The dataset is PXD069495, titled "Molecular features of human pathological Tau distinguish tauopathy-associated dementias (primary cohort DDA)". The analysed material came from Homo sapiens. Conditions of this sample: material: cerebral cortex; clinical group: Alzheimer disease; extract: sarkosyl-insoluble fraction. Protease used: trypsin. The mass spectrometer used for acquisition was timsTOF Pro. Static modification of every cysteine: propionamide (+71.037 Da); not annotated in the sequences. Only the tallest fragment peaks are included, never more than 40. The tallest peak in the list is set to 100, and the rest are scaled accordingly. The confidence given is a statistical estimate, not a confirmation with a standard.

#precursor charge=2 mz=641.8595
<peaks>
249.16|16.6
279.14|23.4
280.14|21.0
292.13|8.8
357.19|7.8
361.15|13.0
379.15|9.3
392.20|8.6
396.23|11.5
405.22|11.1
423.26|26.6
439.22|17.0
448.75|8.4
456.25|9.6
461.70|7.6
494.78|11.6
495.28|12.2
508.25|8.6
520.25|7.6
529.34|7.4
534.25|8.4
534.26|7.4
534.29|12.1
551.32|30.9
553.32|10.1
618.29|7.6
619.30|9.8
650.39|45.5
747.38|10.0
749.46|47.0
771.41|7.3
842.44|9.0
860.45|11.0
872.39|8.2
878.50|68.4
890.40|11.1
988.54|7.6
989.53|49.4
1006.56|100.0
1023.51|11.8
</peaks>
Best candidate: YIQEVVQYIK (confidence 0.99)
Elemental formula: C61H95N13O17
Theoretical neutral mass: 1281.6969 Da
Share of listed intensity explained: 69%
Fragment matches: y8 (1006.56); y7 (878.50); y8-NH3 (989.53); y6 (749.46); y5 (650.39); y4 (551.32); y3 (423.26); a2 (249.16); y8-H2O++ 13C (495.28); y4-NH3 (534.29); b8 (1023.51); y8-H2O++ (494.78); b3 (405.22); b7 (860.45); int(QEVV) (456.25); b7-H2O (842.44); int(QY) (292.13); b4 (534.25); y8-H2O (988.54)